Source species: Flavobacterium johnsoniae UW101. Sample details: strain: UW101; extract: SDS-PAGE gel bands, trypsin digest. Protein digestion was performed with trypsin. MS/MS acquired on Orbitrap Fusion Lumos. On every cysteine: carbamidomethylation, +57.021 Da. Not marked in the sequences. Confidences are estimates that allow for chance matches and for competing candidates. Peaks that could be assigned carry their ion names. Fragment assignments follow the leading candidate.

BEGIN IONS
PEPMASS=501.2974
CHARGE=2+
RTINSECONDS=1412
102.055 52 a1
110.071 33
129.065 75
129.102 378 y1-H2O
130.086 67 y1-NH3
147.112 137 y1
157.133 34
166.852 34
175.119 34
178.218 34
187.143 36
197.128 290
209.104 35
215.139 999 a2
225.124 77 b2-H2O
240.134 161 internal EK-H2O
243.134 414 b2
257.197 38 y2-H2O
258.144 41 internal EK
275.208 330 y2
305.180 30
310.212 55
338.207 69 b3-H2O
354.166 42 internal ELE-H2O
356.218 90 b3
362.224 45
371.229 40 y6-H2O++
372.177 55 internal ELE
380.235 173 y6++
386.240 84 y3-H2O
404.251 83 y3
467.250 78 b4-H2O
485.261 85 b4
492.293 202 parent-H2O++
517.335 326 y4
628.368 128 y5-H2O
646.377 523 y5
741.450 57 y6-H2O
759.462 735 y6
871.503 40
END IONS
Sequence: EIIELEKK (0.99)
Modified residues: none; Molecular formula: C45H80N10O15; Share of listed intensity explained: 88%; Cleavages seen: 6 of 7; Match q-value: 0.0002; Protein match: Sulfite reductase (Ferredoxin) (Fjoh_1504, A5FJT6); Taxon: Flavobacterium johnsoniae